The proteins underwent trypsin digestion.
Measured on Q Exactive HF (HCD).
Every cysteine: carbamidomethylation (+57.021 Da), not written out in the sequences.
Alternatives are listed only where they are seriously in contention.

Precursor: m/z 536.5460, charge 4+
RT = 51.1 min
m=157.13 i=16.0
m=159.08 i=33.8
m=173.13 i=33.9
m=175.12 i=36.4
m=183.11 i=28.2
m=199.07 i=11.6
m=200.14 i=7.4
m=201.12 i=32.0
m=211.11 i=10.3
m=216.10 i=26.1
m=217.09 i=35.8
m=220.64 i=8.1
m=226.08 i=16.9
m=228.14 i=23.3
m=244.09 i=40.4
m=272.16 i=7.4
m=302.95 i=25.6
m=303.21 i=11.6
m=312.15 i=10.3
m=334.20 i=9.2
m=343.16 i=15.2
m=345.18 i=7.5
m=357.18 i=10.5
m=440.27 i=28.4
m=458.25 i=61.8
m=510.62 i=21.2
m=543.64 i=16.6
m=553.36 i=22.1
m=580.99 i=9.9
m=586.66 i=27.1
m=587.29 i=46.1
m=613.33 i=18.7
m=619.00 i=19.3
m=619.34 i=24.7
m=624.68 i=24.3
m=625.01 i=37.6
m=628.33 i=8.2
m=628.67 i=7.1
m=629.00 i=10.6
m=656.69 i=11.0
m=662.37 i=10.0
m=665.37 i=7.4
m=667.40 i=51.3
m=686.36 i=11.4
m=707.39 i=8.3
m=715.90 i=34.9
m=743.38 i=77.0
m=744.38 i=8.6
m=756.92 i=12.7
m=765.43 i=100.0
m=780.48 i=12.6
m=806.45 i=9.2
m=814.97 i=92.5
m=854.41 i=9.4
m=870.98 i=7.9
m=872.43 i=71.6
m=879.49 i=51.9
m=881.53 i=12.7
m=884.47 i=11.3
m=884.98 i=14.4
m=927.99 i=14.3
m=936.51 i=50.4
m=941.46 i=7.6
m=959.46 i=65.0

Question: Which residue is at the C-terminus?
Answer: R, that is, arginine.

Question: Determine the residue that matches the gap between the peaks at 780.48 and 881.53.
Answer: The spacing of 101.05 matches threonine (T), whose residue mass is 101.05.

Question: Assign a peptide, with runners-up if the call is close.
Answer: SAINEVVTREYTINIHKR
ID confidence: 99%

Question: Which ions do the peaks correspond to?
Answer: [(159.08, "b2"), (175.12, "y1"), (200.14, "int. IN-CO"), (216.10, "int. NE-CO"), (220.64, "y3²⁺"), (226.08, "int. NE-H2O"), (228.14, "int. IN"), (244.09, "int. NE"), (272.16, "b3"), (303.21, "y2"), (334.20, "y5²⁺"), (343.16, "int. NEV"), (357.18, "int. INE"), (440.27, "y3"), (510.62, "y12³⁺"), (543.64, "y13³⁺"), (553.36, "y4"), (586.66, "y14³⁺"), (624.68, "y15³⁺"), (625.01, "y15³⁺ iso1"), (662.37, "y16³⁺"), (665.37, "y10²⁺"), (667.40, "y5"), (707.39, "y11-NH3²⁺"), (715.90, "y11²⁺"), (756.92, "y12-NH3²⁺"), (765.43, "y12²⁺"), (780.48, "y6"), (806.45, "y13-NH3²⁺"), (814.97, "y13²⁺"), (870.98, "y14-NH3²⁺"), (879.49, "y14²⁺"), (881.53, "y7"), (927.99, "y15-NH3²⁺"), (936.51, "y15²⁺")]
Likely interfering peptide: LSEGVEPWR/2 at m/z 536.77, with b2 201.12, y3 458.25, y4 587.29, y6 743.38, y7 872.43, y8 959.46